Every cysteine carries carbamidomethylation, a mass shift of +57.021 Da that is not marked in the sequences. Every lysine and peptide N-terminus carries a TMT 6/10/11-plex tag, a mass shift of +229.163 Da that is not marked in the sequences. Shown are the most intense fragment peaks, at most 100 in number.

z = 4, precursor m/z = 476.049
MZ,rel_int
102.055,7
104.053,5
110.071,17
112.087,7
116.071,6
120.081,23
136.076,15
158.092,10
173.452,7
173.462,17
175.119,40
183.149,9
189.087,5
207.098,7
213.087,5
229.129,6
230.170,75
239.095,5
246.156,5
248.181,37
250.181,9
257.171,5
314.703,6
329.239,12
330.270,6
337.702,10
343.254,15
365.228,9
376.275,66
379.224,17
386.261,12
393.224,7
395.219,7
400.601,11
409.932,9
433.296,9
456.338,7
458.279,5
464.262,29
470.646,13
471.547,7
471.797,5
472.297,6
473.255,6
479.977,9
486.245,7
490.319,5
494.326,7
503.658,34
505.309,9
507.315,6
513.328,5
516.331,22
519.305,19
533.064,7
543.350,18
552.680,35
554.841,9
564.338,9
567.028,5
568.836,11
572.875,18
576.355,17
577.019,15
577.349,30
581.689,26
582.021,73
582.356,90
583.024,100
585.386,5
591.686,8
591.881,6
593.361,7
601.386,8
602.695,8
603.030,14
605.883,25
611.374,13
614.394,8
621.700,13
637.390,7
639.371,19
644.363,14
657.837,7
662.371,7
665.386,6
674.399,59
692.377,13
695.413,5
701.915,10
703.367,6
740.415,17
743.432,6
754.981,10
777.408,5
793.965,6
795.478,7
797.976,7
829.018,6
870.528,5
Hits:
1) LREELKPIAFAR: 99%
PTMs: only the fixed ones; Theoretical neutral mass: 1900.1664 Da; Intensity explained: 40%
Peak annotations:
- E immonium, 102.06
- R-NH3 immonium, 112.09
- F immonium, 120.08
- y1-NH3, 158.09
- y1, 175.12
- y2-NH3, 229.13
- cleaved tag, 230.17
- y2, 246.16
- b2²⁺, 250.18
- b3²⁺, 314.70
- y6²⁺, 337.70
- b1, 343.25
- b4²⁺, 379.22
- y3, 393.22
- b6³⁺, 409.93
- y4, 464.26
- parent-H2O⁴⁺, 471.55
- parent-NH3⁴⁺, 471.80
- b8³⁺, 479.98
- b9³⁺, 503.66
- y7²⁺, 516.33
- b10³⁺, 552.68
- y8²⁺, 572.88
- b11³⁺, 576.36
- y5, 577.35
- b6-NH3²⁺, 605.88
- b3-NH3, 611.37
- b6²⁺, 614.39
- y9²⁺, 637.39
- y6, 674.40
- y10²⁺, 701.92
- b4-NH3, 740.42
- b9²⁺, 754.98
- b5, 870.53

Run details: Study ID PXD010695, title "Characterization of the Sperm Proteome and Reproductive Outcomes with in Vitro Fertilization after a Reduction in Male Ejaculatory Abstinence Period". Sample species: Homo sapiens. The peptides result from digestion with trypsin. Which instrument and fragmentation? Orbitrap Fusion and HCD.